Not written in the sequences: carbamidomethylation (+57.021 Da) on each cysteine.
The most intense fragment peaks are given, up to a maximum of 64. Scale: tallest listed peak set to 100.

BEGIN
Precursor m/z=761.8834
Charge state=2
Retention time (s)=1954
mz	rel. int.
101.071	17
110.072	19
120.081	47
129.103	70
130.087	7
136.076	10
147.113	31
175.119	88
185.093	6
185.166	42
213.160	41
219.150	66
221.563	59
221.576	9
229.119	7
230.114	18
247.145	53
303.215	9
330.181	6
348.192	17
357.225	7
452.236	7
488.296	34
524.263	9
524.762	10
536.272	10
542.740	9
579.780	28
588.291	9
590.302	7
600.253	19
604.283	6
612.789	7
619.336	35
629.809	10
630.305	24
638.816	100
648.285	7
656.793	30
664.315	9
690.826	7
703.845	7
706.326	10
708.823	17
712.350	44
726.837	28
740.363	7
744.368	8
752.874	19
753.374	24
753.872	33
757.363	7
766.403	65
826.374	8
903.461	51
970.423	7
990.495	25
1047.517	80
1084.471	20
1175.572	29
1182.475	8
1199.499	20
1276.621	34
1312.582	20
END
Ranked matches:
#1 VFTQGSHFMANKR 99%
Chemical formula: C67H103N21O18S
Theoretical neutral mass: 1521.7511 Da
Mass error: +0.8 ppm
Cleavages seen: 11 of 12
Source protein: U5 small nuclear ribonucleoprotein 200 kDa helicase (SNRNP200, O75643)
Fragment assignments:
mz,ion
638.816,y11 2+
175.119,y1
1047.517,y9
219.150,a2
766.403,y6
247.145,b2
903.461,y7
120.081,immonium F
712.350,y12 2+
619.336,y5
488.296,y4
1276.621,y11
753.872,precursor-NH3 2+ isotope
1175.572,y10
579.780,y10-NH3 2+
990.495,y8
630.305,y11-NH3 2+
753.374,precursor-NH3 2+
752.874,precursor-H2O 2+
110.072,immonium H
230.114,int TQ
101.071,immonium Q
348.192,b3
524.762,y9 2+ isotope
629.809,y11-H2O 2+
303.215,y2
524.263,y9 2+
588.291,y10 2+
452.236,y7 2+
757.363,b7
330.181,b3-H2O

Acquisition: The sample was taken from Homo sapiens. Recorded for this sample: material: kidney tissue; method: LC-MS/MS, Q Exactive HF. Fragmentation used: HCD.